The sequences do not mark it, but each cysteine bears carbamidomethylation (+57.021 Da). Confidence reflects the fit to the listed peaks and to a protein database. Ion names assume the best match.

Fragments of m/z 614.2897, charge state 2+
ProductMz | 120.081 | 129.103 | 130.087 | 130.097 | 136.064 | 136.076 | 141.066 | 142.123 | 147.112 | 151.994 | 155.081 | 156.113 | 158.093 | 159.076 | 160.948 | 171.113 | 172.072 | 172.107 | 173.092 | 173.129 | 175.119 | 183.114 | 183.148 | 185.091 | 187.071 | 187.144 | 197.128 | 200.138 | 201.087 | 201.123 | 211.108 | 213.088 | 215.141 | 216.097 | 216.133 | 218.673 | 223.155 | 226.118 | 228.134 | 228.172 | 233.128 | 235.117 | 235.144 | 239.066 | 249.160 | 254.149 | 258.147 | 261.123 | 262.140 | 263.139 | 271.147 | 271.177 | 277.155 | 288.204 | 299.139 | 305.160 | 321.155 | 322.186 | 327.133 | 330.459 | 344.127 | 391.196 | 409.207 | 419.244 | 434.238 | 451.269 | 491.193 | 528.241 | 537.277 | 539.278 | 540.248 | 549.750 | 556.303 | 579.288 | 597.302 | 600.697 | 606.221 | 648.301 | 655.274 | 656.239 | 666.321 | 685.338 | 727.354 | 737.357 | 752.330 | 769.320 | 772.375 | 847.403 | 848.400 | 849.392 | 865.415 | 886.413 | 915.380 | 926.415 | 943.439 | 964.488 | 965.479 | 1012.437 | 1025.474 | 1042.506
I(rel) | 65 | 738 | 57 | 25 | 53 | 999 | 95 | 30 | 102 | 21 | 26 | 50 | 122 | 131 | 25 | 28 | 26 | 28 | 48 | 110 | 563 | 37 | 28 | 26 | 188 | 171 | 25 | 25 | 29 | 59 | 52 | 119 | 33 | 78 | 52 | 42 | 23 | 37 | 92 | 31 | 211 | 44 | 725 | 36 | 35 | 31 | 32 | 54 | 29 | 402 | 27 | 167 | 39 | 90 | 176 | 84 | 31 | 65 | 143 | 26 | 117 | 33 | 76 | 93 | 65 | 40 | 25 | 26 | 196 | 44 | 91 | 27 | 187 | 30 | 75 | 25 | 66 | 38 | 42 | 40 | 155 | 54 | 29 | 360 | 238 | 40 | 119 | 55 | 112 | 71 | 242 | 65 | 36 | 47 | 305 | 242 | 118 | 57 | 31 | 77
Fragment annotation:
147.112,y1 +K
262.140,y2 +D
409.207,y3 +F
540.248,y4 +M
655.274,y5 +D
752.330,y6 +P
915.380,y7 +Y
1012.437,y8 +P
216.133,b2 +SK
129.103,y1-18
130.087,y1-17
391.196,y3-18
120.081,Imm-F
136.076,Imm-Y
Interpretation: SKPYPDMFDK
Match confidence: confident, 99%
Modified residues: none
Precursor error: +0.6 ppm
Share of listed intensity explained: 24%
Organism: Proteus mirabilis
Neutral mass: 1226.565 Da
Residues the ladder does not order: S1-K2
Looks chimeric with: VYVQAESQFR/2 at m/z 613.81, with y1 175.119, b2 263.139, y2 322.186, y4 537.277, y5 666.321, y6 737.357, y7 865.415, y8 964.488

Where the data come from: Organisms in this study: Candida albicans and Proteus mirabilis HI4320. Sample details: strain: HI4320; medium: KBM cell culture medium; treatment: none (unconditioned medium); time: 5 h. Digestion of the proteins employed trypsin. Acquired on Q Exactive HF.